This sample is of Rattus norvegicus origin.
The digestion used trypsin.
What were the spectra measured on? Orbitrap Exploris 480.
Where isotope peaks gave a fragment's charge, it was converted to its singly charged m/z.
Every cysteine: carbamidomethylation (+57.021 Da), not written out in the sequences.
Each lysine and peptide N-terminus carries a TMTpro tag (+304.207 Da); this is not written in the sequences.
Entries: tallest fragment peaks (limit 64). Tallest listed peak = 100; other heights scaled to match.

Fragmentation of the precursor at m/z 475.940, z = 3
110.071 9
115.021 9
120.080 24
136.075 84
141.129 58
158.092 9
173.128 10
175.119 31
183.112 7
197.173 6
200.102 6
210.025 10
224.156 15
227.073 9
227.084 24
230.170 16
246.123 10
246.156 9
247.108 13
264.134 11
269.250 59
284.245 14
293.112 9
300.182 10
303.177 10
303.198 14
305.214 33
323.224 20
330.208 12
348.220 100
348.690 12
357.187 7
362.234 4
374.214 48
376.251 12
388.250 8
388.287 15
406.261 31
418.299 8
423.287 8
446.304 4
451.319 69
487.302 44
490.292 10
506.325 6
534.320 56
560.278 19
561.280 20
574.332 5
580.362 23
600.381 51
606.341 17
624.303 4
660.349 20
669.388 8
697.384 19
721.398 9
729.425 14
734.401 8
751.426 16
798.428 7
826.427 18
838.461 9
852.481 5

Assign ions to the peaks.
{"y1+ +R": 175.12, "y2+ +Q": 303.18, "y3+ +A": 374.21, "y4+ +I": 487.30, "y5+ +L": 600.38, "y6+ +E": 729.43, "b1+ +T": 406.26, "b2+ +Q": 534.32, "b3+ +Y": 697.38, "b4+ +E": 826.43, "y1-NH3+": 158.09, "y3-NH3+": 357.19, "a2+": 506.33, "a3+": 669.39, "a4+": 798.43, "immonium Y": 136.08, "intact tag": 305.21}

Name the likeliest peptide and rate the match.
TQYELIAQR (firm)

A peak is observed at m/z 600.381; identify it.
The ion y5+ gives the peak at m/z 600.381; it corresponds to the last 5 residues (LIAQR), charge 1+.

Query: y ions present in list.
y1, y2, y3, y4, y5 and y6.

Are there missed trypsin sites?
No.

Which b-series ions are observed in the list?
b1, b2, b3 and b4.